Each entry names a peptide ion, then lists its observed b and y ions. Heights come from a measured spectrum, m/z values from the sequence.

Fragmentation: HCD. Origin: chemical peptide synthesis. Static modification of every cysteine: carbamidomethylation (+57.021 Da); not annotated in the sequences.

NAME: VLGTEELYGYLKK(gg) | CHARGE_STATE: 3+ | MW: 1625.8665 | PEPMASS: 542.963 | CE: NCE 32
# m/e,intensity,label
131.081,0.04,y1^2
213.160,0.31,b2
261.156,0.23,y1
270.181,0.05,b3
333.203,0.08,y4^2
361.713,0.02,y5^2
371.229,0.03,b4
389.251,0.46,y2
443.245,0.06,y6^2
500.271,0.04,b5
502.335,0.35,y3
629.314,0.17,b6
665.398,0.39,y4
679.354,0.06,y10^2
707.864,0.06,y11^2
722.420,1.00,y5
742.398,0.09,b7
764.406,0.02,y12^2
885.483,0.63,y6
962.483,0.01,b9
998.567,0.16,y7
1127.609,0.08,y8
1256.652,0.02,y9

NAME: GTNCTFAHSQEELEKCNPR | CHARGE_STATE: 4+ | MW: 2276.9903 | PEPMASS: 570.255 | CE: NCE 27
# m/e,intensity,label
159.076,0.18,b2
272.172,0.02,y2
337.674,0.03,y5^2
386.215,0.01,y3
402.195,0.02,y6^2
458.737,0.05,y7^2
509.572,0.09,y12^3
523.258,0.05,y8^2
533.251,0.09,y13^3
546.245,0.10,y4
582.274,0.23,y14^3
587.780,0.04,y9^2
615.956,0.41,y15^3
651.809,0.02,y10^2
669.300,0.56,y16^3
674.340,0.03,y5
695.325,0.14,y11^2
701.967,0.39,b18^3
707.314,1.00,y17^3
763.854,0.10,y12^2
799.373,0.10,y13^2
803.383,0.03,y6
872.907,0.09,y14^2
923.431,0.11,y15^2

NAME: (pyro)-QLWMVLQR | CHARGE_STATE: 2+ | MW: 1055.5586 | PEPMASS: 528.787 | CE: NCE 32
# m/e,intensity,label
175.119,0.23,y1
225.123,0.05,b2
303.178,0.27,y2
411.203,0.92,b3
416.262,1.00,y3
515.330,0.89,y4
542.243,0.17,b4
646.370,0.69,y5
832.450,0.08,y6

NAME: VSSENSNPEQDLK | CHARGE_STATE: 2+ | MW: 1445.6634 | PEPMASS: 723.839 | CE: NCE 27
# m/e,intensity,label
147.113,0.11,y1
187.108,0.15,b2
260.197,0.13,y2
274.140,0.02,b3
375.224,0.11,y3
403.182,0.06,b4
503.282,0.09,y4
517.225,0.05,b5
522.751,0.03,y9^2
604.257,0.05,b6
630.789,0.09,y11^2
632.325,0.04,y5
674.305,0.09,y12^2
718.300,0.09,b7
729.378,1.00,y6
843.421,0.29,y7
930.453,0.31,y8
944.396,0.01,b9
1044.496,0.37,y9
1173.538,0.10,y10
1187.481,0.03,b11
1260.570,0.20,y11
1300.565,0.02,b12
1347.602,0.10,y12